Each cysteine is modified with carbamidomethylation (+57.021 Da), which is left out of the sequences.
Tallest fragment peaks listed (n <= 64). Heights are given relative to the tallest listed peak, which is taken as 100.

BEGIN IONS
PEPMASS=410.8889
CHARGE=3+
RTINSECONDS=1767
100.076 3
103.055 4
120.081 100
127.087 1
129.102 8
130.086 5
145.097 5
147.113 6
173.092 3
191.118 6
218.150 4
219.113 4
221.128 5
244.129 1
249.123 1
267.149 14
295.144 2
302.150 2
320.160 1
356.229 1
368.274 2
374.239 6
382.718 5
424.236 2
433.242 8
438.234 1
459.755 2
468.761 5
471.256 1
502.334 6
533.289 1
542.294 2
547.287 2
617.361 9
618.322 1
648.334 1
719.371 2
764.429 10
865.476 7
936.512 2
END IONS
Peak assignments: 147.113 y1+, 218.150 y2+, 374.239 y4+, 502.334 y5+, 617.361 y6+, 764.429 y7+, 382.718 y7++, 865.476 y8+, 433.242 y8++, 936.512 y9+, 468.761 y9++, 542.294 y10++, 295.144 b2+, 129.102 y1-H2O+, 130.086 y1-NH3+, 356.229 y4-H2O+, 424.236 y8-H2O++, 459.755 y9-H2O++, 533.289 y10-H2O++, 267.149 a2+, 145.097 int. AT-CO, 173.092 int. AT, 191.118 int. FA-CO, 219.113 int. FA, 221.128 int. TF-CO, 244.129 int. DK, 249.123 int. TF, 302.150 int. FAT-H2O, 320.160 int. FAT, 120.081 immonium F
Leading candidate: FFATFDKGVAK, very high, 99%
Molecular formula: C60H87N13O15
Monoisotopic mass: 1229.6445 Da
Error: +0.3 ppm
Intensity explained: 92%
Bonds covered: 9 of 10
Protein: Calsequestrin-2 (CASQ2, O14958)
Protein's organism: Homo sapiens
Precursor neutral mass: 1229.645 Da
Stretches of unproven order: G8-V9

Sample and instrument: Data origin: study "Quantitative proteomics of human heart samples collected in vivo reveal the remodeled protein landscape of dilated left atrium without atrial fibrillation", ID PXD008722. The biological source of the sample is Homo sapiens. Experimental condition: material: right atrium biopsy; clinical group: mitral valve regurgitation; fraction: 6. Proteolytic enzyme: trypsin. MS2 spectra: HCD, acquired on Q Exactive.